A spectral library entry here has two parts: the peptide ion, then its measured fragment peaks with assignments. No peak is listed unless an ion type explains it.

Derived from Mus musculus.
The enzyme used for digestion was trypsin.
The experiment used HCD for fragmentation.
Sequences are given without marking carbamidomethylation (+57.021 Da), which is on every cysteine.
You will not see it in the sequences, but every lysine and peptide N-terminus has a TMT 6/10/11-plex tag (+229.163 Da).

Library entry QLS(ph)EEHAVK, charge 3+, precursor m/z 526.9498
mz=102.0557 | h=2 | ion=imm E
mz=110.0720 | h=100 | ion=imm H
mz=230.1709 | h=29 | ion=cleaved tag
mz=249.0990 | h=3 | ion=EH-H2O internal
mz=267.1095 | h=2 | ion=EH internal
mz=342.2239 | h=7 | ion=y4++
mz=358.2296 | h=7 | ion=b1
mz=376.2765 | h=26 | ion=y1
mz=468.2438 | h=11 | ion=b6-H3PO4++
mz=471.3145 | h=6 | ion=b2
mz=475.3456 | h=25 | ion=y2
mz=494.2894 | h=2 | ion=p-H3PO4+++
mz=503.7621 | h=3 | ion=b7-H3PO4++
mz=546.3827 | h=29 | ion=y3
mz=669.3800 | h=12 | ion=b4-H3PO4
mz=683.4408 | h=3 | ion=y4
mz=798.4265 | h=27 | ion=b5-H3PO4
Probability correct: 99%

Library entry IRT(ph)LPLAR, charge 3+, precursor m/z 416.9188
mz=112.0876 | h=14 | ion=imm R-NH3
mz=158.0930 | h=10 | ion=y1-NH3
mz=175.1196 | h=57 | ion=y1
mz=183.1497 | h=16 | ion=LP-CO internal
mz=211.1443 | h=14 | ion=LP internal
mz=228.6507 | h=16 | ion=y4++
mz=230.1709 | h=10 | ion=cleaved tag
mz=250.1821 | h=48 | ion=b2++
mz=291.7010 | h=96 | ion=b3-H3PO4++
mz=315.2605 | h=11 | ion=a1
mz=343.2543 | h=15 | ion=b1
mz=348.2418 | h=14 | ion=b4-H3PO4++
mz=359.2403 | h=28 | ion=y3
mz=384.2596 | h=65 | ion=p-H3PO4+++
mz=396.7688 | h=16 | ion=b5-H3PO4++
mz=456.2942 | h=100 | ion=y4
mz=482.3298 | h=24 | ion=b2-NH3
mz=569.3765 | h=27 | ion=y5
mz=652.4149 | h=9 | ion=y6-H3PO4
Probability correct: 99%

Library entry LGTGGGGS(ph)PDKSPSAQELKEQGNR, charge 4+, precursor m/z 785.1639
mz=112.0876 | h=9 | ion=imm R-NH3
mz=158.0928 | h=5 | ion=y1-NH3
mz=175.1195 | h=23 | ion=y1
mz=230.1708 | h=100 | ion=cleaved tag
mz=272.1360 | h=4 | ion=y2-NH3
mz=315.2603 | h=15 | ion=a1
mz=343.2553 | h=22 | ion=b1
mz=346.1841 | h=7 | ion=y3
mz=400.2775 | h=9 | ion=b2
mz=473.3304 | h=4 | ion=a3
mz=474.2430 | h=17 | ion=y4
mz=501.3250 | h=9 | ion=b3
mz=537.3188 | h=10 | ion=y7++
mz=558.3468 | h=6 | ion=b4
mz=601.8396 | h=3 | ion=y8++
mz=603.2857 | h=8 | ion=y5
mz=615.3688 | h=6 | ion=b5
mz=657.3794 | h=3 | ion=PDKS internal
mz=672.3917 | h=11 | ion=b6
mz=677.3864 | h=26 | ion=y14+++
mz=677.7207 | h=40 | ion=y14+++ 13C
mz=684.3904 | h=4 | ion=b11-H3PO4++
mz=701.4128 | h=4 | ion=a7
mz=727.9041 | h=9 | ion=b12-H3PO4++
mz=729.4095 | h=10 | ion=b7
mz=748.0796 | h=41 | ion=y16+++
mz=760.6674 | h=39 | ion=p-H3PO4++++
mz=793.4308 | h=18 | ion=y12++
mz=798.4324 | h=39 | ion=b8-H3PO4
mz=819.9471 | h=3 | ion=b14-H3PO4++
mz=828.4412 | h=3 | ion=y13-NH3++
mz=836.9472 | h=7 | ion=y13++
mz=919.4995 | h=3 | ion=b16-H3PO4++
mz=943.5145 | h=5 | ion=y6-NH3
mz=960.5455 | h=3 | ion=y6
mz=1010.5120 | h=13 | ion=b10-H3PO4
mz=1015.5743 | h=4 | ion=y14++
mz=1073.6222 | h=4 | ion=y7
mz=1585.8535 | h=6 | ion=y12
Probability correct: 95%

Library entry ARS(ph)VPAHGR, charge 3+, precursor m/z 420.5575
mz=110.0720 | h=60 | ion=imm H
mz=112.0876 | h=17 | ion=imm R-NH3
mz=157.1089 | h=2 | ion=y1-H2O
mz=158.0929 | h=7 | ion=y1-NH3
mz=175.1195 | h=24 | ion=y1
mz=185.1038 | h=7 | ion=y3++
mz=195.0882 | h=6 | ion=HG internal
mz=197.1291 | h=4 | ion=VP internal
mz=209.1038 | h=5 | ion=AH internal
mz=215.1145 | h=3 | ion=y2-NH3
mz=229.1586 | h=46 | ion=b2++
mz=230.1710 | h=7 | ion=cleaved tag
mz=232.1410 | h=10 | ion=y2
mz=263.6693 | h=100 | ion=b3-H3PO4++
mz=269.1489 | h=13 | ion=y5++
mz=273.2128 | h=4 | ion=a1
mz=301.2082 | h=8 | ion=b1
mz=306.1566 | h=6 | ion=PAH internal
mz=312.6578 | h=19 | ion=b3++
mz=313.2035 | h=13 | ion=b4-H3PO4++
mz=352.1736 | h=9 | ion=y3-NH3
mz=361.7299 | h=4 | ion=b5-H3PO4++
mz=363.1774 | h=2 | ion=PAHG internal
mz=369.2002 | h=15 | ion=y3
mz=387.8992 | h=48 | ion=p-H3PO4+++
mz=397.2489 | h=11 | ion=b6-H3PO4++
mz=423.2116 | h=3 | ion=y4-NH3
mz=440.2378 | h=16 | ion=y4
mz=440.2832 | h=9 | ion=b2-NH3
mz=457.3100 | h=3 | ion=b2
mz=520.2642 | h=9 | ion=y5-NH3
mz=526.3321 | h=2 | ion=b3-H3PO4
mz=537.2910 | h=58 | ion=y5
mz=636.3598 | h=12 | ion=y6
mz=705.3802 | h=7 | ion=y7-H3PO4
mz=793.4899 | h=2 | ion=b6-H3PO4
Probability correct: 99%